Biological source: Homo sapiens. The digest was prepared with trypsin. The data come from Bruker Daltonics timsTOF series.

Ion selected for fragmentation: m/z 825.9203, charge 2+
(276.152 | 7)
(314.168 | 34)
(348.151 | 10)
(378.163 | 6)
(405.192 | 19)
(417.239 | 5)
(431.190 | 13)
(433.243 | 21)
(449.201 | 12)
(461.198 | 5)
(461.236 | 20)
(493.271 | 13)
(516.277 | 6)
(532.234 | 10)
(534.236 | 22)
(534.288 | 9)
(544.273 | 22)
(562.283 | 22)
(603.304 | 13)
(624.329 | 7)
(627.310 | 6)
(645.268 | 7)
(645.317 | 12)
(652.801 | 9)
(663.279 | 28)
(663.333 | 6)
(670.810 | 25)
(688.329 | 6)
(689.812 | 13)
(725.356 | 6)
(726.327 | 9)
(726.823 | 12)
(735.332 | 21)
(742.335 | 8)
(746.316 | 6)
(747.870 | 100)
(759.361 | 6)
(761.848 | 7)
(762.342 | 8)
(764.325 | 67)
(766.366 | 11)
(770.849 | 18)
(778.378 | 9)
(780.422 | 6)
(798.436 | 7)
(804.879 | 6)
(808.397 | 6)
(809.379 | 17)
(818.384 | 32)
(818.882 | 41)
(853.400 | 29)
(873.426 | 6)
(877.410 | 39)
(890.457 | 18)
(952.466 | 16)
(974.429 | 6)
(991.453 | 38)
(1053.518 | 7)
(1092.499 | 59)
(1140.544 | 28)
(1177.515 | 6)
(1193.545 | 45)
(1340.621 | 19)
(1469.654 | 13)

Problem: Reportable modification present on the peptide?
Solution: None.

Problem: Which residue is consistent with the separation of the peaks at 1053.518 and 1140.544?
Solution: The peaks are 87.026 apart, matching serine (S) with residue mass 87.032.

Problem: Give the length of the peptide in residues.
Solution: 16 residues.

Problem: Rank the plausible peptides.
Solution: GVPASVSTVSYGELER (confidence 99%)

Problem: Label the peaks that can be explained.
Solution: 417.239 [y3], 493.271 [b6-H2O], 603.304 [y5], 747.870 [y14++], 766.366 [y6], 780.422 [b9-H2O], 798.436 [b9], 853.400 [y7], 952.466 [y8], 1053.518 [y9], 1140.544 [y10]

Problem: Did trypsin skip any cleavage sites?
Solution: Missed cleavages: none.

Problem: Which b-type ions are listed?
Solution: b9.

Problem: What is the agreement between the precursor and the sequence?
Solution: Theoretical m/z 825.9203; mass error 0.0 ppm.